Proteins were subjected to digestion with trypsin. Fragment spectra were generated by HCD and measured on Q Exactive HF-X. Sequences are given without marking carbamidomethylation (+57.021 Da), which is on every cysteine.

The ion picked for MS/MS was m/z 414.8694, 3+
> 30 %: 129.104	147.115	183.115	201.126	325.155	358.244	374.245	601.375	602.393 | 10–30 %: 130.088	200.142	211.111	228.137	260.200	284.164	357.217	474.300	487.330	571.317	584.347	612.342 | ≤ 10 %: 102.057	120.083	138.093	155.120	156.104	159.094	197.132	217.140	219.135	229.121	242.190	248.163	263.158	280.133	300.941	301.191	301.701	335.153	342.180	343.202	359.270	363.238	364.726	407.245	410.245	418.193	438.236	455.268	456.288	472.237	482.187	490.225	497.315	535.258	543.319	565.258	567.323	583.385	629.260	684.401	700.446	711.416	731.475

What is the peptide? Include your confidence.
AKEVWFM[Oxidation]CR
ID confidence: highly likely, 90%
Other possibilities: none

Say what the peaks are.
335.153 is y(2) +CR, 482.187 is y(3) +M[Oxidation], 629.260 is y(4) +F, 200.142 is b(2) +AK, 565.258 is y(4)-CH4SO, 183.115 is b(2)-NH3, 410.245 is b(4)-H2O, 301.191 is a(3), 120.083 is imm F, 159.094 is imm W

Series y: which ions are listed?
y2, y3 and y4.

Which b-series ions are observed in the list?
b2.

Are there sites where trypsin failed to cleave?
1 (after K2).

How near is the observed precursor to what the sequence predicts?
Expected m/z 414.8635; deviation +14.3 ppm.